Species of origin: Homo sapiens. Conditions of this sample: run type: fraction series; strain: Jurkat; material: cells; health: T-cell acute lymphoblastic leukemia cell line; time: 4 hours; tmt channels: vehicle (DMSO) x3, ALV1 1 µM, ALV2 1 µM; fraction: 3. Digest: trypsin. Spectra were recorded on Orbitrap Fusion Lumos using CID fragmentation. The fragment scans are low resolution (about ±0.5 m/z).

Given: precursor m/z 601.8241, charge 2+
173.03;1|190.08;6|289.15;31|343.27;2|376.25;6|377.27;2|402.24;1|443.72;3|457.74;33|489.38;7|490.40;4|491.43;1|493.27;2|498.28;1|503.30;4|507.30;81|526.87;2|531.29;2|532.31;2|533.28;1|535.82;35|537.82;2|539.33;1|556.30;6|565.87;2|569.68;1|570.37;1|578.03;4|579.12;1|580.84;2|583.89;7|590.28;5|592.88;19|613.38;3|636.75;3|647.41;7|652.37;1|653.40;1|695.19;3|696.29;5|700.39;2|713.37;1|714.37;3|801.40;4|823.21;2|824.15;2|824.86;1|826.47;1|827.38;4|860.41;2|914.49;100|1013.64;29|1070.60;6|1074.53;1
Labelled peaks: y2 at 190.08, y3 at 289.15, y4 at 402.24, b2 at 503.30, y6 at 556.30, b3 at 590.28, parent-H2O++ at 592.88, y7 at 613.38, b4 at 647.41, y8 at 700.39, b6 at 801.40, b7 at 914.49, b8 at 1013.64, b9 at 1070.60
What it could be:
  [+229.1629]-LC[+57.0215]SGPGIVGN (99%)
Calculated mass: 1201.6328 Da; Precursor error: +0.7 ppm; Cleavages seen: 7 of 9; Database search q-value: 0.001; From protein: Mannose-1-phosphate guanylyltransferase catalytic subunit beta (GMPPB, Q9Y5P6); Cleavage: one end was not made by the enzyme